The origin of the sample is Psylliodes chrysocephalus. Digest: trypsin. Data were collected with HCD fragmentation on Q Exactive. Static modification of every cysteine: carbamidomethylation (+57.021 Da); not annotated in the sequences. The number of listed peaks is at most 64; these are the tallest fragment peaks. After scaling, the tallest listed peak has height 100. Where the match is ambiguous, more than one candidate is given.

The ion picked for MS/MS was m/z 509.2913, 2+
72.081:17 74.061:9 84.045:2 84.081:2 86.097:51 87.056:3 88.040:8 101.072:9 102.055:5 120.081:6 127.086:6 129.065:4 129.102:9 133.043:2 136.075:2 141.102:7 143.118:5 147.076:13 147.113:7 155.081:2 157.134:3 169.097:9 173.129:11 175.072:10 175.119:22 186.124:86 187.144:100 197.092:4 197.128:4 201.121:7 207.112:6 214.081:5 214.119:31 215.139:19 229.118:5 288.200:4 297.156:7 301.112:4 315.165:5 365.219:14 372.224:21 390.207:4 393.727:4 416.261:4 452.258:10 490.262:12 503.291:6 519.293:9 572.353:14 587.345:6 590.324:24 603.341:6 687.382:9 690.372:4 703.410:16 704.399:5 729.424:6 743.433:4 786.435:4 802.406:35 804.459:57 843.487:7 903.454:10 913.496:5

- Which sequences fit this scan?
  1. NVTLSLQSR 90%

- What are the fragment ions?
  - 72.081: imm. V
- 74.061: imm. T
- 84.045: imm. Q-NH3
- 86.097: imm. L/I
- 87.056: a(1)
- 101.072: imm. Q
- 173.129: int VT-CO
- 175.119: y(1)
- 186.124: a(2)
- 187.144: int TL-CO
- 197.092: b(2)-NH3
- 197.128: int TL-H2O
- 201.121: int VT
- 214.119: b(2)
- 215.139: int TL
- 297.156: b(3)-H2O
- 315.165: b(3)
- 390.207: y(3)
- 393.727: y(7)-H2O(2+)
- 452.258: y(8)(2+)
- 503.291: y(4)
- 590.324: y(5)
- 703.410: y(6)
- 786.435: y(7)-H2O
- 804.459: y(7)